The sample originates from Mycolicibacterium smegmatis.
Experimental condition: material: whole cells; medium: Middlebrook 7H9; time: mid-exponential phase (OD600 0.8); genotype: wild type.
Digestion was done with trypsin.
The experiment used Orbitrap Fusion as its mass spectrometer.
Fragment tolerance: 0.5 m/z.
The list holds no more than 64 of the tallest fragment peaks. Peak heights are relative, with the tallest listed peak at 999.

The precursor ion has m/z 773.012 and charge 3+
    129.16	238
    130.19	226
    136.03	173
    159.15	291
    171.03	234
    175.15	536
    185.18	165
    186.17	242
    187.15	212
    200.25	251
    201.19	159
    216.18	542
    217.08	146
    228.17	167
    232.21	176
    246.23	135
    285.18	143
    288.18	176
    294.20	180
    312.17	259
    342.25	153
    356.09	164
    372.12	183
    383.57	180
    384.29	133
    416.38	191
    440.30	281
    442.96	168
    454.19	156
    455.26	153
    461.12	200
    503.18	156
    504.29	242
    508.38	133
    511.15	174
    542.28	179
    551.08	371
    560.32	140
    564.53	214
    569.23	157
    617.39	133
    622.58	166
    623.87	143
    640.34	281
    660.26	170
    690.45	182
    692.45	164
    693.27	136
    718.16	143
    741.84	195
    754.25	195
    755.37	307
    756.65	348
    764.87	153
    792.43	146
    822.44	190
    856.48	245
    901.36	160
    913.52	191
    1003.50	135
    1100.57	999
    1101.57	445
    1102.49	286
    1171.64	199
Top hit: TNANADAWSTNAPFTDEQHAR
Probability: 99%
Modifications: none
Chemical formula: C97H141N31O36
Monoisotopic mass: 2316.0155 Da
Backbone bonds with an ion: 9 of 20
Protein: Signal peptide peptidase SppA, 67K type (sppA, A0QSH0)
Protein positions: 439-459
Species: Mycolicibacterium smegmatis
Annotated peaks: 159.15: imm W, 175.15: y1, 216.18: b2, 228.17: y2-H2O, 246.23: y2, 551.08: y9 2+, 640.34: y5, 755.37: y6, 856.48: y7, 1003.50: y8, 1100.57: y9, 1101.57: y9 M+1, 1171.64: y10